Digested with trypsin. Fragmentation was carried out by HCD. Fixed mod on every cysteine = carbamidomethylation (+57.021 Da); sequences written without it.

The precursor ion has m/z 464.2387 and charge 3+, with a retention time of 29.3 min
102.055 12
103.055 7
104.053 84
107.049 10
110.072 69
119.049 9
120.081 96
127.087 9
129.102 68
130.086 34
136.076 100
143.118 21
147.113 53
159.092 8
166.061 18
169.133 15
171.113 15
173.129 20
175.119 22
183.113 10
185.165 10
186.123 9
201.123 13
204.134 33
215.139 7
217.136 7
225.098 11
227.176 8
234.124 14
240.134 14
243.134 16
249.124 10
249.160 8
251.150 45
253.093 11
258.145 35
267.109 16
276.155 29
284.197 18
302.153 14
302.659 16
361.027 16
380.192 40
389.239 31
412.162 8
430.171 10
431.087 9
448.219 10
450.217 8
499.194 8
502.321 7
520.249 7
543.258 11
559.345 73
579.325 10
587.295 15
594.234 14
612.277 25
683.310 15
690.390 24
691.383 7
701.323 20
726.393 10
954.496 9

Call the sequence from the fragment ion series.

Precursor m/z 464.2387 at 3+ works out to 1389.694 Da neutral mass.

The y series goes from the C-terminus, and its starting value is water plus a proton (19.018):
y1 147.113: +128.095 = K
y2 276.155: +129.042 = E
y3 389.239: +113.084 = L/I
y4 502.321: +113.082 = L/I
y5 559.345: +57.024 = G
y6 690.390: +131.045 = M
Last y ion to MH+: 700.31 = unidentified residues

From a start of one proton (1.007), the b ions read from the N-terminal end:
b2 251.150: +250.143 = a gap consistent with H + L/I
b3 380.192: +129.042 = E
b4 543.258: +163.066 = Y
b6 701.323: +158.065 = a gap consistent with A + S, or G + T

Reading, N- to C-terminus: [250.143 Da]EY[158.065 Da]MGLLEK (unresolved stretches are given as masses). Read L as L or I.

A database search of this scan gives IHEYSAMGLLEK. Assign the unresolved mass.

- IH: calculated 250.143, observed 250.143
- SA: calculated 158.069, observed 158.065
The whole peptide comes to 1389.696 Da, against 1389.694 measured.

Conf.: very high, 99%
Fragment ions: {"immonium Y": 136.08, "immonium M": 104.05, "y(5)": 559.35, "immonium H": 110.07, "y(1)-H2O": 129.10, "y(1)": 147.11, "b(2)": 251.15, "b(3)": 380.19, "y(2)-H2O": 258.15, "y(1)-NH3": 130.09, "y(3)": 389.24, "y(2)": 276.16, "b(5)-H2O": 612.28, "y(6)": 690.39, "int(GL-CO)": 143.12, "b(6)": 701.32, "int(GLL)": 284.20, "int(HE)": 267.11, "int(LE)": 243.13, "b(6)-H2O": 683.31, "int(GL)": 171.11, "int(MGL)": 302.15, "immonium E": 102.06, "b(4)": 543.26, "int(HEY)": 430.17, "int(HEY-H2O)": 412.16, "int(LL)": 227.18, "int(LE-CO)": 215.14, "y(4)": 502.32}